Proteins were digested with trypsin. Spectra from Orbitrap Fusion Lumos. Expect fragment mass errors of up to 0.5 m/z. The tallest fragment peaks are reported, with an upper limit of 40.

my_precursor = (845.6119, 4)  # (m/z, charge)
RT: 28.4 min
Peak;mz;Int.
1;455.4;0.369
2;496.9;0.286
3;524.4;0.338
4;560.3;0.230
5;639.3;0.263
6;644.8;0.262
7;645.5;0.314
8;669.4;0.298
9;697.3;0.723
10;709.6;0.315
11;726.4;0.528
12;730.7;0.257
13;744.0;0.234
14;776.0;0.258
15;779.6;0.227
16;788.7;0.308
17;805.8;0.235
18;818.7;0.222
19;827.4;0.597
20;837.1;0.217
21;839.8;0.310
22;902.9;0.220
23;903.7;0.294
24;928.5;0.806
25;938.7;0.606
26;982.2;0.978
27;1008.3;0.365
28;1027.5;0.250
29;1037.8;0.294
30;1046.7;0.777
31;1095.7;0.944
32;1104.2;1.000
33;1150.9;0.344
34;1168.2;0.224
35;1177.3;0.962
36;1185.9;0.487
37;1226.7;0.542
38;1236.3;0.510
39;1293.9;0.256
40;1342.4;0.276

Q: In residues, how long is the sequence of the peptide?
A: Number of residues: 29.

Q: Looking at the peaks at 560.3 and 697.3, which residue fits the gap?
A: Between the peaks lies a gap of 137.0, matching histidine (H), for which the residue mass is 137.1.

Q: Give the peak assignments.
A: 1104.2 is y19^2, 982.2 is y17^2, 1177.3 is b20^2, 1095.7 is b19^2, 928.5 is y8, 1046.7 is y18^2, 697.3 is b6, 938.7 is y16^2, 827.4 is y7, 1226.7 is b21^2, 726.4 is y6, 1236.3 is y21^2, 1185.9 is y20^2, 455.4 is b8^2, 524.4 is y4, 709.6 is b12^2, 788.7 is b14^2, 669.4 is a6, 1342.4 is y23^2, 639.3 is y5, 644.8 is b11^2, 1293.9 is y22^2, 1027.5 is y9, 744.0 is b13-H2O^2, 560.3 is b5, 1168.2 is b20-H2O^2

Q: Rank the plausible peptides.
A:
- SGDHYHPDTYDESALDRTEYVTTSDAYDR 99%

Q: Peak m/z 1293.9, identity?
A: The ion y22^2 gives the peak at m/z 1293.9; it corresponds to the last 22 residues (DTYDESALDRTEYVTTSDAYDR), charge 2+.

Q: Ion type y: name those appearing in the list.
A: y4, y5, y6, y7, y8, y9, y16, y17, y18, y19, y20, y21, y22 and y23.

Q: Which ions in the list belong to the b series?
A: b5, b6, b8, b11, b12, b14, b19, b20 and b21.

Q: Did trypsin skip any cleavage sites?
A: The number of missed sites is 1: after R17.